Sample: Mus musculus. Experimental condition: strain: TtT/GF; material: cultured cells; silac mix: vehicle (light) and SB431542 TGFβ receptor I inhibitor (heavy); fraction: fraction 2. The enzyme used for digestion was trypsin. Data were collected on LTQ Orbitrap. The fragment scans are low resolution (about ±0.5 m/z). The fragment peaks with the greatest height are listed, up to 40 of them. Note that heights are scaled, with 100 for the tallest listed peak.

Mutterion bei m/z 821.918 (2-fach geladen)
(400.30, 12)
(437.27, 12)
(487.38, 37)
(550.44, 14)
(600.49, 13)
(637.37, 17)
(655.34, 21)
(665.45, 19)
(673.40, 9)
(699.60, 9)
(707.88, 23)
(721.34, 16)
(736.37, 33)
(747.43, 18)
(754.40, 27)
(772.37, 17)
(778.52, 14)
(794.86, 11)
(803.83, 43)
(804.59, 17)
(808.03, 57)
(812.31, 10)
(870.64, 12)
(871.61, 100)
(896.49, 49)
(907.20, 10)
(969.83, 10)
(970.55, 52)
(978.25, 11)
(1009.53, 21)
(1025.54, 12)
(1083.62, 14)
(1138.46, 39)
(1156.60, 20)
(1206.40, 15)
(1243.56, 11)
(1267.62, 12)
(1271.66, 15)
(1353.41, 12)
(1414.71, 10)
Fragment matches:
y3+	400.30
y4+	487.38
y5+	600.49
y6+	699.60
y8+	871.61
y9+	970.55
y10+	1083.62
y12+	1271.66
b6+	673.40
b7+	772.37
b11+	1156.60
b12+	1243.56
b6-H2O+	655.34
b7-H2O+	754.40
b10-H2O+	1025.54
Top hit: EEISTLVGDVLSSC[+57.0215]K[+6.0201] [secure]
Modified residues: carbamidomethylation on C14 and a heavy SILAC label on K15
Calculated monoisotopic mass: 1641.8227 Da
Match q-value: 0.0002
From protein: tRNA (guanine(6)-N(2))-methyltransferase THUMP3 (Thumpd3, P97770)
Neutral mass: 1641.821 Da